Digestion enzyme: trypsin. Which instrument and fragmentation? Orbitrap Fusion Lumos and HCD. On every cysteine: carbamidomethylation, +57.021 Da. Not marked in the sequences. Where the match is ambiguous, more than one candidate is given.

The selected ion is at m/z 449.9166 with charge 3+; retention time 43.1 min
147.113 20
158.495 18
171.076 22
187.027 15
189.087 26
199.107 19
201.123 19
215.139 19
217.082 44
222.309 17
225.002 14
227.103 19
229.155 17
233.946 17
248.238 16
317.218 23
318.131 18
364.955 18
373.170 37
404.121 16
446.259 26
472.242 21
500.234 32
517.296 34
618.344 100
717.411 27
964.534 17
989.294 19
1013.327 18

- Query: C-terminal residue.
  Lysine, i.e. K.

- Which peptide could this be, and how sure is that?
  SEITSLVTAEAVK (confidence 99%)

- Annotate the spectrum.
  y1 147.113 | y3 317.218 | y4 446.259 | y5 517.296 | y6 618.344 | y7 717.411 | b2 217.082 | y2-NH3 229.155 | b5-H2O 500.234 | a2 189.087 | internal SL 201.123 | internal IT 215.139 | internal TAEA 373.170

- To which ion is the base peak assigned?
  m/z 618.344 is labelled y6, which refers to the last 6 residues (TAEAVK), charge 1+.